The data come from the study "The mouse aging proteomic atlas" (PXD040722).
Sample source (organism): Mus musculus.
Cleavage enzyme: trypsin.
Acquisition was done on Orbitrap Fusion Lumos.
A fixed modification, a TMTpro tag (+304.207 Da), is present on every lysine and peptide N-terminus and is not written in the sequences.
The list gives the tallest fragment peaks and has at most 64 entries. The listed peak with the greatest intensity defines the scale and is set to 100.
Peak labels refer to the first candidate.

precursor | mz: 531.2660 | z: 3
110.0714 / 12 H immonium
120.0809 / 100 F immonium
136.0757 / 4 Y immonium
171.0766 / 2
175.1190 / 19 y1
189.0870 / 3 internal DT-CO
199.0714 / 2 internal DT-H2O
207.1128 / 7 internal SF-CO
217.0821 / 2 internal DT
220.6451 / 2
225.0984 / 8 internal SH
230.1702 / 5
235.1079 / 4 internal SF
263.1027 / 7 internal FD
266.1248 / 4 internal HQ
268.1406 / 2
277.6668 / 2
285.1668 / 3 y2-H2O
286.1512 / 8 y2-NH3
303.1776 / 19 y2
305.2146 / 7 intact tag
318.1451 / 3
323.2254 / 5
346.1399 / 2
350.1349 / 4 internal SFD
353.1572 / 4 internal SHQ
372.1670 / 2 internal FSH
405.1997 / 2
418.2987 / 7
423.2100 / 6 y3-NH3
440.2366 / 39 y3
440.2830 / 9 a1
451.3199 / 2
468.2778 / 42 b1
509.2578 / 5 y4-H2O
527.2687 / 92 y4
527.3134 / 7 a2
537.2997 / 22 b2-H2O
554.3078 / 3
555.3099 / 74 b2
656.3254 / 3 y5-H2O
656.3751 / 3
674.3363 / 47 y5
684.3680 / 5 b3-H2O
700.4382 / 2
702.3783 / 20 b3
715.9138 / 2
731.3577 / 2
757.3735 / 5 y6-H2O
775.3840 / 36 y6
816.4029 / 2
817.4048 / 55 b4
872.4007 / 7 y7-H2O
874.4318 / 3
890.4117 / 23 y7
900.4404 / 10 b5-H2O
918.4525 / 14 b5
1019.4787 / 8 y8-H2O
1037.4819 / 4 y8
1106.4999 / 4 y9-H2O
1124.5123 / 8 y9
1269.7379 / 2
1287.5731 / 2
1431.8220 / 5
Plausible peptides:
* YSFDTFSHQR, 0.99
Modified residues: only the fixed ones
Formula: C66[13C]7H103N17[15N]2O21
Mass error: +0.6 ppm
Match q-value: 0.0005
Neutral mass: 1590.776 Da
Order taken from the database: none